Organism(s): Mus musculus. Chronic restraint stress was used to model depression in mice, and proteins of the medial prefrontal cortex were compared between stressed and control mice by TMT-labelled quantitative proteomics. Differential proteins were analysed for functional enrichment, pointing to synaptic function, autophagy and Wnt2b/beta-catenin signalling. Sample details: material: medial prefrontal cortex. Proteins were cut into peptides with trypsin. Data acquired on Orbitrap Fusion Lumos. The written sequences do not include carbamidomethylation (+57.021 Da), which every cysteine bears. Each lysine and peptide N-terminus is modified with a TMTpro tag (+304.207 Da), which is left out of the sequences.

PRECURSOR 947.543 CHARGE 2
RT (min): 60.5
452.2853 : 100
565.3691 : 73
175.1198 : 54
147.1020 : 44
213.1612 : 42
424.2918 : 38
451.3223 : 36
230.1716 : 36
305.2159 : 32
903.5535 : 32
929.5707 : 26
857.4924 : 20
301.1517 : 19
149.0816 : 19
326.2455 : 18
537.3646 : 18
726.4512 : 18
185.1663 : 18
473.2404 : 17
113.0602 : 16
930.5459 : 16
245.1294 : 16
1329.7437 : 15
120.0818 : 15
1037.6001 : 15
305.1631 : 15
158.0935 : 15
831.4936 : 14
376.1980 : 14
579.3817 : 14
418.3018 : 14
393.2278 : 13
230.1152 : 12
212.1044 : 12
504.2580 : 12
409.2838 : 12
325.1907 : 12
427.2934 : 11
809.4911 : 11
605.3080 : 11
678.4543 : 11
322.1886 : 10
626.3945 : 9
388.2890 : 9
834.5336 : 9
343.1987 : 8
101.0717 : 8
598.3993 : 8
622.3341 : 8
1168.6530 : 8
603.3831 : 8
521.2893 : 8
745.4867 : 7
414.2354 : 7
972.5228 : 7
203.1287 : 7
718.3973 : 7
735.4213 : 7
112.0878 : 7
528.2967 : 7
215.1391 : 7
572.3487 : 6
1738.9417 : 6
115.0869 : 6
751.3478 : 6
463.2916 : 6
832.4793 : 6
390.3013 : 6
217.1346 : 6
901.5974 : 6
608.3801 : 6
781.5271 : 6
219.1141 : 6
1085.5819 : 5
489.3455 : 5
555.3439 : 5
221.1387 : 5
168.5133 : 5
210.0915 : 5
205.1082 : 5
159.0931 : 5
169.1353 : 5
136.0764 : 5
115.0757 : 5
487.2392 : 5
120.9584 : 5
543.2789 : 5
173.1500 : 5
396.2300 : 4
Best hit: FLPFLDMFQK - 99%
Calculated mass: 1893.0720 Da | Matched intensity: 33% | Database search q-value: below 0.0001 | Neutral mass: 1893.071 Da
Labelled peaks: 101.0717 [immonium Q], 120.0818 [immonium F], 305.2159 [cleaved tag], 424.2918 [a1], 451.3223 [y1], 452.2853 [b1], 473.2404 [int. PFLD], 565.3691 [b2], 579.3817 [y2], 726.4512 [y3], 751.3478 [int. PFLDMF], 809.4911 [b4], 857.4924 [y4], 972.5228 [y5], 1037.6001 [b6], 1168.6530 [b7]